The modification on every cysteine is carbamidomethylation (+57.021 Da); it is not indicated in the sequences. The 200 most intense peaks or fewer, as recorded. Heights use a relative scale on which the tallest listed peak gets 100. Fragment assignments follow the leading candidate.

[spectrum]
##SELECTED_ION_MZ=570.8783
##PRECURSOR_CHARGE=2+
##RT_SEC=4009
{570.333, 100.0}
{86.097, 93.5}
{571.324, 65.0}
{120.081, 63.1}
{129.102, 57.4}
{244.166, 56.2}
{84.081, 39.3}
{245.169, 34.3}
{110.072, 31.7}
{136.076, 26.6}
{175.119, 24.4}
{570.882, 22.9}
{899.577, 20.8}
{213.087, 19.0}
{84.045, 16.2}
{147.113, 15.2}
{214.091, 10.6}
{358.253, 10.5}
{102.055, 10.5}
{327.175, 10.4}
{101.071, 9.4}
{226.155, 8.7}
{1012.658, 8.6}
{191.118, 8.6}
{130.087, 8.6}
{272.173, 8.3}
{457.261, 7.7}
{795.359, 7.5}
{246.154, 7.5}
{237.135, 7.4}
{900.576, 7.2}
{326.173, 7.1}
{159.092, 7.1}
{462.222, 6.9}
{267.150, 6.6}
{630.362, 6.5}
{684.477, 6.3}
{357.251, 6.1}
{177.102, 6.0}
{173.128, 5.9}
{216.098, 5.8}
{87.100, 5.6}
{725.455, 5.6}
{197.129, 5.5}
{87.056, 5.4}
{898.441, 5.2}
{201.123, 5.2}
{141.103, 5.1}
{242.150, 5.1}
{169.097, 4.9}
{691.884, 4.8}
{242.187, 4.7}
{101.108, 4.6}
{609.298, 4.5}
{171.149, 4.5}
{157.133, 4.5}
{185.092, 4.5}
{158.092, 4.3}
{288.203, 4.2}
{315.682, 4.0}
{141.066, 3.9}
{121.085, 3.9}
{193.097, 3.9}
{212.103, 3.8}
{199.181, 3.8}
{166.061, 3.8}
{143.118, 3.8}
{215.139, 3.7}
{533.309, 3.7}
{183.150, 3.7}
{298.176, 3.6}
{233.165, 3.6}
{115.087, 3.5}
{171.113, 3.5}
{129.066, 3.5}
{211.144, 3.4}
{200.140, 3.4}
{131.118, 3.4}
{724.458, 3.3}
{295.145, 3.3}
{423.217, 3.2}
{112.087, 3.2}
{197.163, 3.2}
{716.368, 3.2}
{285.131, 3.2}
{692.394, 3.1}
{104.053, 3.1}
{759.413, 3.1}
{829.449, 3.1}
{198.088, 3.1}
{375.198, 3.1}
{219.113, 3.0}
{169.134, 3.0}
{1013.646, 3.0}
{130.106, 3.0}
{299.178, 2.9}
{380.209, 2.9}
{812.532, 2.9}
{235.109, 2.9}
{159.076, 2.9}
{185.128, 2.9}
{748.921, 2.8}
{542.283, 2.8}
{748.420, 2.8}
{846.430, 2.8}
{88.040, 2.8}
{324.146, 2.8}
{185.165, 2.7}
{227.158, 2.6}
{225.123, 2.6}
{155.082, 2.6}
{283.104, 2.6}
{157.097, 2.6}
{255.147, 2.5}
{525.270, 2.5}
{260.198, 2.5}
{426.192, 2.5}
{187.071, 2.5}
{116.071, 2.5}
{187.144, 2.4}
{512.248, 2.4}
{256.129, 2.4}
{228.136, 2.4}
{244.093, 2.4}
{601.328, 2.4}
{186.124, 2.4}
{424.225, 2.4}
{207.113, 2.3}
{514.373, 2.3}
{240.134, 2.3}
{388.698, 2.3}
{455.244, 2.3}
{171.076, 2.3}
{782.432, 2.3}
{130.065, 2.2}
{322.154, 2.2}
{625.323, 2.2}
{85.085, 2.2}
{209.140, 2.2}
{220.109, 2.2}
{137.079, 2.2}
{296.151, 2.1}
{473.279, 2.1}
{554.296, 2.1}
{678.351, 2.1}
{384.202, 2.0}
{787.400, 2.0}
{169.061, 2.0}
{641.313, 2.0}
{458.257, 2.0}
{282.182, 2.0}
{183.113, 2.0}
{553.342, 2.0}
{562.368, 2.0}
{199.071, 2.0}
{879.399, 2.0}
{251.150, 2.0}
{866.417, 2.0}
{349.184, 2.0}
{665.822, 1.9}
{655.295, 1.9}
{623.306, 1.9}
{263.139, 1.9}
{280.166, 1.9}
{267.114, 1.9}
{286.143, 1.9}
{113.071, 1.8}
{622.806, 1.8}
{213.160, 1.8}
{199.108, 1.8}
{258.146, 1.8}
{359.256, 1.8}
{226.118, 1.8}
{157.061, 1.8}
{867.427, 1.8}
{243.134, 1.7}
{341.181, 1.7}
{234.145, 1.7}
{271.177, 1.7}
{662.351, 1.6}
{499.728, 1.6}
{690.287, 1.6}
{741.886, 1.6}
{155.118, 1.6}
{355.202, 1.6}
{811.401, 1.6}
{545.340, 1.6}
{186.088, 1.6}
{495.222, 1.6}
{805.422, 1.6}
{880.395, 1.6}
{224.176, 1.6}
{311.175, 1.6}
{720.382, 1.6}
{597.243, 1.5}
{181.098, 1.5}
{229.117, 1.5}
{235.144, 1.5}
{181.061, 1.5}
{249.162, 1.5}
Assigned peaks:
  175.119 y1
  288.203 y2
  514.373 y4
  684.477 y6
  812.532 y7
  899.577 y8
  1012.658 y9
  242.187 b2
  158.092 y1-NH3
  271.177 y2-NH3
  224.176 b2-H2O
  101.108 a1
  562.368 prec-NH3++
  570.882 prec++
  84.045 immonium Q-NH3
  84.081 immonium K-NH3
  86.097 immonium L/I
  101.071 immonium Q
  112.087 immonium R-NH3
  85.085 immonium K-NH3 isotope
  87.100 immonium L/I isotope
  900.576 y8 isotope
Match: KLSQGILIIR, probability 99%
Modifications: none
Chemical formula: C52H97N15O13
Explained intensity: 22%
From protein: Probable splicing factor YJU2B (YJU2B, P13994)
Protein positions: 38-47
Neutral mass: 1139.742 Da

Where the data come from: The biological material was derived from Homo sapiens. The sample: material: anti-Flag immunoprecipitate from whole-cell lysate; extract: Flag affinity pull-down, SDS-PAGE gel bands. Proteins were proteolysed with trypsin. Spectra were recorded on Q Exactive HF using HCD fragmentation.